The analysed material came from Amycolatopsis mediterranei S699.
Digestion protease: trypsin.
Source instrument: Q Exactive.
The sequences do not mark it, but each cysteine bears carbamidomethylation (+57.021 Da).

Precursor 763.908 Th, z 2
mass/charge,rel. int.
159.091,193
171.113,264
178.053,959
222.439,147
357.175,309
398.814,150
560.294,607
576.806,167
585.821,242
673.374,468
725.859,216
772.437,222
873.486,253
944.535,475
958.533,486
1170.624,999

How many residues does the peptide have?
Number of residues: 15.

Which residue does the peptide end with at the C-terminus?
Arginine, written R.

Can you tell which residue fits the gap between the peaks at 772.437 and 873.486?
The observed gap, 101.049, agrees with the residue mass of threonine (T), 101.048.

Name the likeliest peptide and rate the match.
IGADPEATVLGWAAR, 0.90

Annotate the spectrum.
{"1170.624": "y(11)", "560.294": "y(5)", "944.535": "y(9)", "673.374": "y(6)", "357.175": "b(4)", "171.113": "b(2)", "873.486": "y(8)", "585.821": "y(11)++", "772.437": "y(7)", "159.091": "imm. W", "576.806": "y(11)-H2O++"}

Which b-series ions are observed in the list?
b2 and b4.